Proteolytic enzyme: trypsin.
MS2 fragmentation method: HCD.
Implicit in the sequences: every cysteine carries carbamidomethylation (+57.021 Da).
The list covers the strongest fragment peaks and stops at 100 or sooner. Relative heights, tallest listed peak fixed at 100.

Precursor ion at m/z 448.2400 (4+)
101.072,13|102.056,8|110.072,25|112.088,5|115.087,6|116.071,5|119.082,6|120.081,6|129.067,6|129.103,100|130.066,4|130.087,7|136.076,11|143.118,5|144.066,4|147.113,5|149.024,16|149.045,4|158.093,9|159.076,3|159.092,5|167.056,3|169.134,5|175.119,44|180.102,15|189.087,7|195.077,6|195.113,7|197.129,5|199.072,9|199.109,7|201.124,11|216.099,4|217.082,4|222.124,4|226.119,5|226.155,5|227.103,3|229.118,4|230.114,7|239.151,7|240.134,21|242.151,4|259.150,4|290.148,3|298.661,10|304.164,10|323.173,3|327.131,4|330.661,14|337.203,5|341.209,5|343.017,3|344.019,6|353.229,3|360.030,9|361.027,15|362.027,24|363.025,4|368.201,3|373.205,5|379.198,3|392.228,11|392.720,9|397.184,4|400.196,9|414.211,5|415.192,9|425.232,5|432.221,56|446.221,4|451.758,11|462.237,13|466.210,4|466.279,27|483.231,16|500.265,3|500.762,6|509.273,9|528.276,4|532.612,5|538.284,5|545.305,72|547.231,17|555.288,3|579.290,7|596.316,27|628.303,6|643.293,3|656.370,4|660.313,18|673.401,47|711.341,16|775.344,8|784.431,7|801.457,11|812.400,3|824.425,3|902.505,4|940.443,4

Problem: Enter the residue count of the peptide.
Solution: Number of residues: 14.

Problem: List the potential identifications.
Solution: LM[Oxidation]RQDIDTQKIQER (confidence 0.90)

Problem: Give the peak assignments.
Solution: 545.305 [y4]; 432.221 [y3]; 673.401 [y5]; 175.119 [y1]; 596.316 [b5-CH4SO]; 660.313 [b5]; 547.231 [M[Oxidation]RQD internal]; 330.661 [b5++]; 101.072 [imm Q]; 801.457 [y6]; 451.758 [y7++]; 392.228 [y6-H2O++]; 304.164 [y2]; 400.196 [RQD internal]; 392.720 [y6-NH3++]; 509.273 [y8++]; 415.192 [y3-NH3]; 158.093 [y1-NH3]; 102.056 [imm E]; 784.431 [y6-NH3]; 500.762 [y8-NH3++]; 197.129 [b2-CH4SO]; 112.088 [imm R-NH3]; 414.211 [y3-H2O]; 337.203 [y5++]; 528.276 [y4-NH3]; 902.505 [y7]; 656.370 [y5-NH3]; 643.293 [b5-NH3]; 500.265 [y8-H2O++]; 824.425 [b7-CH4SO]; 353.229 [b3-CH4SO]

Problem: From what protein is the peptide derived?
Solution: DNA repair protein RAD50 (RAD50, Q92878), residues 1003 to 1016.